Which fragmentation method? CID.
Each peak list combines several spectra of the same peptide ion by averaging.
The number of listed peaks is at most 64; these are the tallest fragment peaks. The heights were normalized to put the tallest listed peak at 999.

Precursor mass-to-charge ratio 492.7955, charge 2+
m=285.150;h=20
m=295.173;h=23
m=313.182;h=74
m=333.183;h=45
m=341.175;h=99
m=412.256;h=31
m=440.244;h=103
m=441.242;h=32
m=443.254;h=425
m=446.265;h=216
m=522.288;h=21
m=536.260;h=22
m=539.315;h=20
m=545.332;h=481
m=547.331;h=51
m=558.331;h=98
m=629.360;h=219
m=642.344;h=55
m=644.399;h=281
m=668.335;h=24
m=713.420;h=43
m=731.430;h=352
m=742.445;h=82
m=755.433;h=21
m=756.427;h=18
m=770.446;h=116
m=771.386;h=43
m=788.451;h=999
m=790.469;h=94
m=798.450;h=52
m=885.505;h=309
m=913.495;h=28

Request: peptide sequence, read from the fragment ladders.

Precursor: m/z 492.7955; charge: 2+; neutral mass: 983.576 Da.

In the y series, reading runs from the C-terminus and begins at water plus a proton (19.018):
y(n) 333.183: +314.165 = a gap that could be K + W
y(n) 446.265: +113.082 = L/I
y(n) 545.332: +99.067 = V
y(n) 644.399: +99.067 = V
y(n) 731.430: +87.031 = S
y(n) 788.451: +57.021 = G
y(n) 885.505: +97.054 = P
The whole peptide (MH+) lies 99.08 above the last y ion, matching V

b series (read from the N-terminus; start 1.007, a proton):
b(n) 341.175: +340.168 = residues left unassigned
b(n) 440.244: +99.069 = V
b(n) 539.315: +99.071 = V

Partial sequence: VPGSVVL<314.165>. I and L are not distinguished.

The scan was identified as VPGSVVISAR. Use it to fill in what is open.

314.165: SAR, 314.170 by calculation
Total: 983.576 Da calculated, 983.576 Da from the precursor.

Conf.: 0.99
Fragment annotation: {"313.182": "a4", "333.183": "y3", "341.175": "b4", "440.244": "b5", "441.242": "b5 13C", "443.254": "y9++", "446.265": "y4", "539.315": "b6", "545.332": "y5", "644.399": "y6", "713.420": "y7-H2O", "731.430": "y7", "770.446": "y8-H2O", "788.451": "y8", "885.505": "y9"}